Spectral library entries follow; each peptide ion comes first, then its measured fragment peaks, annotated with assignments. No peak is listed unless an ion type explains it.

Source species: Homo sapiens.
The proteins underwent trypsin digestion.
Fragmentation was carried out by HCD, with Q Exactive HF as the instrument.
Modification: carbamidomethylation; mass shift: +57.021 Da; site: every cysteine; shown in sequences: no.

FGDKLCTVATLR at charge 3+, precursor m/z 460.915
120.081:1.00 F immonium
173.128:0.06 int. TV-CO
175.118:0.12 y1
177.102:0.05 a2
201.123:0.04 int. TV
205.097:0.06 b2
215.139:0.04 int. TL
271.176:0.04 y2-NH3
288.202:0.05 y2
389.249:0.19 y3
414.234:0.07 int. GDKL
448.223:0.06 b4
531.312:0.04 y9 2+
559.356:0.19 y5
561.299:0.05 b5
588.825:0.04 y10 2+
617.334:0.22 y11 2+
660.404:0.15 y6
721.329:0.04 b6
804.370:0.07 b7-H2O
820.431:0.17 y7
822.379:0.11 b7
933.514:0.10 y8
Certainty: secure

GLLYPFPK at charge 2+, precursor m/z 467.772
70.066:0.10 P immonium
84.081:0.03 K-NH3 immonium
86.097:1.00 L/I immonium
120.081:0.08 F immonium
129.102:0.05 y1-H2O
130.086:0.02 y1-NH3
136.076:0.16 Y immonium
143.118:0.59 a2
147.113:0.05 y1
171.113:0.24 b2
217.133:0.04 int. PF-CO
226.155:0.05 y2-H2O
233.128:0.01 int. YP-CO
244.165:0.43 y2
245.129:0.03 int. PF
249.159:0.13 int. LY-CO
261.123:0.02 int. YP
277.154:0.06 int. LY
284.197:0.11 b3
374.206:0.02 y3-NH3
391.234:0.05 y3
408.189:0.02 int. YPF
447.257:0.01 b4
458.767:0.01 precursor-H2O 2+
459.262:0.01 precursor-NH3 2+
488.286:0.34 y4
651.349:0.18 y5
764.432:0.14 y6
Certainty: secure

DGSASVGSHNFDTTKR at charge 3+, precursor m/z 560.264
131.082:0.05 int. SA-CO
145.061:0.12 a2
159.077:0.07 int. SA
159.113:0.05 int. SV-CO
173.056:0.24 b2
175.119:0.24 y1
187.108:0.20 int. SV
232.092:0.11 a3
242.077:0.32 b3-H2O
260.088:0.22 b3
313.115:0.14 b4-H2O
400.148:0.06 b5-H2O
505.310:0.16 y4
509.758:0.18 y8 2+
553.277:0.15 y9 2+
581.783:0.72 y10 2+
620.336:0.10 y5
631.318:0.35 y11 2+
665.830:0.07 y12-H2O 2+
666.329:0.11 y12-H2O 2+ M+1
674.833:1.00 y12 2+
701.349:0.07 y13-H2O 2+
701.852:0.09 y13-H2O 2+ M+1
710.352:0.50 y13 2+
744.868:0.05 y14-H2O 2+
753.868:0.19 y14 2+
754.370:0.19 y14 2+ M+1
767.401:0.17 y6
782.380:0.04 y15 2+
881.447:0.21 y7
1162.556:0.09 y10
Certainty: secure